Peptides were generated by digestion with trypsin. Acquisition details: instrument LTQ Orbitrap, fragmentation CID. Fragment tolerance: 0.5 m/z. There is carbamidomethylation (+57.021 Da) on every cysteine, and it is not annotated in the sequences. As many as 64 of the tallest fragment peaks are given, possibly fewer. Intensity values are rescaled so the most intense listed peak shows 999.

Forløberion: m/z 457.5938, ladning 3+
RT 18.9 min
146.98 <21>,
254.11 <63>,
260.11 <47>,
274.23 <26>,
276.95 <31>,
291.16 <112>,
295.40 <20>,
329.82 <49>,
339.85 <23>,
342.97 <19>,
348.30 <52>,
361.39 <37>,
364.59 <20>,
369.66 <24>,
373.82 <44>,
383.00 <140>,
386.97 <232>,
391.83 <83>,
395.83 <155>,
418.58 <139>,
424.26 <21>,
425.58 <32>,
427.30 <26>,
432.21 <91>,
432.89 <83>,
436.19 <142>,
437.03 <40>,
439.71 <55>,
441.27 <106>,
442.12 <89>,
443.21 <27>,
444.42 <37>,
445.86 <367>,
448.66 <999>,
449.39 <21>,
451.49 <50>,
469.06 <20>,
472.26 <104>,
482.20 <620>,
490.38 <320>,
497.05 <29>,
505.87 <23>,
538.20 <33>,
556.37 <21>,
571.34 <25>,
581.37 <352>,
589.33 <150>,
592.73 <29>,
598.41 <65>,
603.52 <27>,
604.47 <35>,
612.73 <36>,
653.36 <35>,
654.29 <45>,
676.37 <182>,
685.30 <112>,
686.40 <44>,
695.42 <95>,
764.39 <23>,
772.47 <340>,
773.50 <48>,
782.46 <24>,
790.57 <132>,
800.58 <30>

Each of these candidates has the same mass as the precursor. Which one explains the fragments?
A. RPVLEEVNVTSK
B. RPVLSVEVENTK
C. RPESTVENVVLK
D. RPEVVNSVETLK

D, that is, RPEVVNSVETLK.

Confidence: 0.99
Fragment assignments:
y2 260.11
y4 490.38
y5 589.33
y6 676.37
y7 2+ 395.83
b2 254.11
b4 482.20
b5 581.37
b5 2+ 291.16
b6 695.42
b6 2+ 348.30
b7 782.46
b7 2+ 391.83
b8 2+ 441.27
b9 2+ 505.87
b10 2+ 556.37
y4-H2O 472.26
y5-H2O 571.34
y8-H2O 2+ 436.19
b7-H2O 764.39
b8-H2O 2+ 432.21